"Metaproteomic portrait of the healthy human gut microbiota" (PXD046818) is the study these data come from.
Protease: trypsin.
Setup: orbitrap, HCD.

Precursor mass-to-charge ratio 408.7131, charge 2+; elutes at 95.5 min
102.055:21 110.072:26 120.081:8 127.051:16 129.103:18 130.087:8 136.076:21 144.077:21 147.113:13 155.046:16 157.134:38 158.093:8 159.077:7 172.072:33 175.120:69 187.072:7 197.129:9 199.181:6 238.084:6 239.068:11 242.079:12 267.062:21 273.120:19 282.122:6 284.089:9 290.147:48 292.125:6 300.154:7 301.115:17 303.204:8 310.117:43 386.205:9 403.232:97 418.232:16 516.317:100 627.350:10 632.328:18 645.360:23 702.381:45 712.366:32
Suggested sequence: NGELLDR - 99%
Molecular formula: C33H57N11O13
Calculated mass: 815.4137 Da
Precursor error: -2.5 ppm
Explained intensity: 62%
Bond coverage: 6 of 6
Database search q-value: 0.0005
Residues whose order the peaks leave open: none
What each peak is:
102.055 21 immonium E
110.072 26 unassigned
120.081 8 unassigned
127.051 16 unassigned
129.103 18 unassigned
130.087 8 unassigned
136.076 21 unassigned
144.077 21 a(2)
147.113 13 unassigned
155.046 16 b(2)-17
157.134 38 unassigned
158.093 8 y(1)-17
159.077 7 int GE-28
172.072 33 b(2)
175.120 69 y(1)
187.072 7 int GE
197.129 9 unassigned
199.181 6 unassigned
238.084 6 unassigned
239.068 11 unassigned
242.079 12 unassigned
267.062 21 unassigned
273.120 19 a(3)
282.122 6 unassigned
284.089 9 b(3)-17
290.147 48 y(2)
292.125 6 unassigned
300.154 7 int GEL
301.115 17 b(3)
303.204 8 unassigned
310.117 43 unassigned
386.205 9 y(3)-17
403.232 97 y(3)
418.232 16 unassigned
516.317 100 y(4)
627.350 10 y(5)-18
632.328 18 unassigned
645.360 23 y(5)
702.381 45 y(6)
712.366 32 unassigned